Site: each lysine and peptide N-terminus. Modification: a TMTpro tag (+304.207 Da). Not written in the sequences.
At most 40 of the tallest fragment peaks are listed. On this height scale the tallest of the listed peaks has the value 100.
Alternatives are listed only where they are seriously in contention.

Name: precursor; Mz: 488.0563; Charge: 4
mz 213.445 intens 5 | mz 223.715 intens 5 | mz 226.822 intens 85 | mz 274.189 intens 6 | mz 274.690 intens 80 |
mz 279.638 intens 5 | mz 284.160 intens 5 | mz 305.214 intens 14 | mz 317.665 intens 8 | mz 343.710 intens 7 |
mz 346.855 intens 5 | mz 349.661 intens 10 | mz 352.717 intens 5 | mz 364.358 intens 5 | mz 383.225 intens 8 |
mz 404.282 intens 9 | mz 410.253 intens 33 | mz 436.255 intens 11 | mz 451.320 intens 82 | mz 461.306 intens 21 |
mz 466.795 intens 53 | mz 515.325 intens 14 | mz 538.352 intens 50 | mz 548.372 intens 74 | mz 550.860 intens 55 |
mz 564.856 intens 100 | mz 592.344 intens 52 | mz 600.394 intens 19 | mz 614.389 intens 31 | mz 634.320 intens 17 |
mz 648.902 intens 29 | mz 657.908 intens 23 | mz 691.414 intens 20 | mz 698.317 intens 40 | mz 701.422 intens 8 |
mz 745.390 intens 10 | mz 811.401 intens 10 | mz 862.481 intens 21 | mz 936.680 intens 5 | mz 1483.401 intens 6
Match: SASIRIPVVSSPK
Match confidence: 0.99
Modifications: only the fixed ones | Molecular formula: C75[13C]14H155N19[15N]4O24 | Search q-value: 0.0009 | Neutral mass: 1948.196 Da | Order not fixed by the main ion series: S1-R5
Fragment matches: y2++ at 274.690, intact tag at 305.214, y4-H2O++ at 352.717, b5++ at 410.253, y1 at 451.320, b6++ at 466.795, b7++ at 515.325, y2 at 548.372, b8++ at 564.856, b9++ at 614.389, b10-H2O++ at 648.902, b10++ at 657.908, b11++ at 701.422

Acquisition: Proteolysis: trypsin. Tandem mass spectra were obtained on Orbitrap Fusion Lumos.